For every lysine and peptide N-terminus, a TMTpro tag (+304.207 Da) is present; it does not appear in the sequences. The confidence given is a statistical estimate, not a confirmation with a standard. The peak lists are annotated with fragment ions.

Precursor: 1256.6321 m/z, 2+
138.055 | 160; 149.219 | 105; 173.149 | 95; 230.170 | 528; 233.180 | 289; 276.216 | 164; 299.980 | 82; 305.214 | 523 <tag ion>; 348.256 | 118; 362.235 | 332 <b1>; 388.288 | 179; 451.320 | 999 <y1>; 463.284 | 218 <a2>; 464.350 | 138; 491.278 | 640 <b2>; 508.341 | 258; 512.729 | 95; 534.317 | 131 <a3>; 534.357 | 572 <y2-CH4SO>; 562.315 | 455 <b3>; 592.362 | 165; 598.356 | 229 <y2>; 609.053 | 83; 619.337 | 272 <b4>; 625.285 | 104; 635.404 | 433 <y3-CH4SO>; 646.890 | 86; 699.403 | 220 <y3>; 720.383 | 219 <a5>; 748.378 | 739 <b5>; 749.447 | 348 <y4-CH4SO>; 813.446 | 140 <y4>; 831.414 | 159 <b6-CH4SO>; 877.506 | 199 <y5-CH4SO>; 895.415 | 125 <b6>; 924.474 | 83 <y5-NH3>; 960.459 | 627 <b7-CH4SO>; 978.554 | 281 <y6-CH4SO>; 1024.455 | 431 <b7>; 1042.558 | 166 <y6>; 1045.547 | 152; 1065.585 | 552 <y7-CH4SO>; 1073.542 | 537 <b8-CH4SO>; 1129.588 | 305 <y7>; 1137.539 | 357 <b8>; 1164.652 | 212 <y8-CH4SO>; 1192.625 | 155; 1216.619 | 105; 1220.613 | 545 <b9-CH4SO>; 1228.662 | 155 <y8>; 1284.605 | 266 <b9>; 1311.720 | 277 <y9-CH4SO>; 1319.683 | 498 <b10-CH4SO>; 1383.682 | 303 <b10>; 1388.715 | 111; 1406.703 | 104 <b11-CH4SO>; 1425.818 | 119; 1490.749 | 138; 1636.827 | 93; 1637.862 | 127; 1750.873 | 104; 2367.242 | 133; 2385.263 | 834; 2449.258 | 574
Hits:
#1 GEAGEM[Oxidation]ELFVSTQNTM[Oxidation]K (99%)
Modifications: oxidation on M6 and oxidation on M16
Formula: C94[13C]14H176N22[15N]4O37S2
Precursor mass error: +0.6 ppm
Intensity explained: 70%
Backbone bonds with an ion: 15 of 16
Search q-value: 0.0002

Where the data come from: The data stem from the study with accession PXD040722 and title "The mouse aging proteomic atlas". The analysed material came from Mus musculus. Sample details: strain: C57BL/6J; genotype: wild type; mixed in run: ages 6, 15, 24 and 30 months. The peptides result from digestion with trypsin. Measured on Orbitrap Fusion Lumos.